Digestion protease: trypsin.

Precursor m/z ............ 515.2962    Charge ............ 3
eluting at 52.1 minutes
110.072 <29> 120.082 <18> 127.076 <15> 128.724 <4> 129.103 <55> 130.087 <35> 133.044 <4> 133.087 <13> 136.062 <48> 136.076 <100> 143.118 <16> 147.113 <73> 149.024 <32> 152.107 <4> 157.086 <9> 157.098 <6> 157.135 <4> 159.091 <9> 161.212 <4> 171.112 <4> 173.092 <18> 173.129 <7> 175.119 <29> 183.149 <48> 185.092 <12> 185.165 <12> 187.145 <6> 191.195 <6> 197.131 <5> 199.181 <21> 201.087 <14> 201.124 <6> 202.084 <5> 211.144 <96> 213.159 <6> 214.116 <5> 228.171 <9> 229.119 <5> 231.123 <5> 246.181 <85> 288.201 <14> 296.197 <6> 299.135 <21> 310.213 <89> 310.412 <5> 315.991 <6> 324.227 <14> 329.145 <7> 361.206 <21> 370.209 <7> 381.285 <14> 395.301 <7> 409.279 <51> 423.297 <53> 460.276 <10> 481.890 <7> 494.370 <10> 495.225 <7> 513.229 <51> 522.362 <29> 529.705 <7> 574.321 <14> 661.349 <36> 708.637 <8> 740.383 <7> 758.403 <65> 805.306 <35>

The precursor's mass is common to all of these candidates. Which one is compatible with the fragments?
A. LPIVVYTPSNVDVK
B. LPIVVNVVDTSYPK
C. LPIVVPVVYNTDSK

LPIVVYTPSNVDVK, candidate A. Matched b and y ions by option: 11 for A, 5 for B and 5 for C.

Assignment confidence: very high, 99%
Marked peaks:
* 129.103 = y1-H2O+
* 130.087 = y1-NH3+
* 136.076 = immonium Y
* 147.113 = y1+
* 157.098 = int(PS-CO)
* 183.149 = a2+
* 185.092 = int(PS)
* 185.165 = int(IV-CO)
* 202.084 = int(SN)
* 211.144 = b2+
* 213.159 = int(IV)
* 214.116 = int(NV)
* 228.171 = y2-H2O+
* 246.181 = y2+
* 299.135 = int(PSN)
* 310.213 = int(PIV)
* 324.227 = b3+
* 329.145 = int(NVD)
* 361.206 = y3+
* 395.301 = a4+
* 409.279 = int(PIVV)
* 423.297 = b4+
* 460.276 = y4+
* 494.370 = a5+
* 513.229 = int(PSNVD)
* 522.362 = b5+
* 574.321 = y5+
* 661.349 = y6+
* 740.383 = y7-H2O+
* 758.403 = y7+